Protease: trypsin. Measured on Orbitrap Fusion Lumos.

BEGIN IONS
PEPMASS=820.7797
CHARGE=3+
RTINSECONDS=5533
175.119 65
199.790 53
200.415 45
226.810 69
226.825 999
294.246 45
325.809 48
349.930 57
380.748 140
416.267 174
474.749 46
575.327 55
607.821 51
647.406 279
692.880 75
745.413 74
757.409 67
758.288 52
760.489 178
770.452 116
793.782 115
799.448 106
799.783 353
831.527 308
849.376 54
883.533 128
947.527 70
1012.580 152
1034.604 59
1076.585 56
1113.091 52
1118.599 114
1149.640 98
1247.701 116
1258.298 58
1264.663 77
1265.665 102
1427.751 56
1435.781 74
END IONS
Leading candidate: [+304.2071]-LGTALAMAVDHEINM[+15.9949]VSLVR
Match confidence: 0.90
Calculated monoisotopic mass: 2459.3201 Da
Cleavages seen: 8 of 19
Neutral mass: 2459.317 Da
Order not shown by the fragments: L1-A4, M7-A8, V9-D10, I13-V19
Annotated peaks: 175.119 y1; 947.527 y8; 1076.585 y9; 1427.751 y12; 647.406 b4; 760.489 b5; 831.527 b6; 1247.701 b10; 692.880 b11(2+); 757.409 b12(2+); 770.452 y7-CH4SO; 883.533 y8-CH4SO; 1012.580 y9-CH4SO; 1149.640 y10-CH4SO; 1264.663 y11-CH4SO; 799.448 prec-CH4SO(3+); 1265.665 y11-CH4SO iso1